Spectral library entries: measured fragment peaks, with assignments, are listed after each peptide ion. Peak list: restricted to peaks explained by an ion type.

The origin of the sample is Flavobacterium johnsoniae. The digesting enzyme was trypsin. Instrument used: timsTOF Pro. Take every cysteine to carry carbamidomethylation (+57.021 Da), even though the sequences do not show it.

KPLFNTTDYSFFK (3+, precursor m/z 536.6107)
<peaks>
276.172  3 (y2-H2O)
294.182  14 (y2)
321.227  5 (b3-H2O)
339.240  17 (b3)
348.121  6 (internal-DYS-H2O)
366.131  3 (internal-DYS)
441.252  17 (y3)
458.310  4 (a4)
469.278  3 (b4-NH3)
486.309  22 (b4)
528.281  36 (y4)
545.236  3 (internal-YSFF)
583.326  13 (b5-NH3)
600.351  40 (b5)
673.401  9 (a6)
683.385  26 (b6-H2O)
684.377  6 (b6-NH3)
691.346  52 (y5)
701.398  31 (b6)
722.355  8 (b12-H2O^2+)
784.438  15 (b7-H2O)
788.364  8 (y6-H2O)
802.452  11 (b7)
806.373  100 (y6)
899.469  3 (b8-H2O)
907.419  36 (y7)
917.475  9 (b8)
1104.508  8 (y9-H2O)
</peaks>
Probability: 99%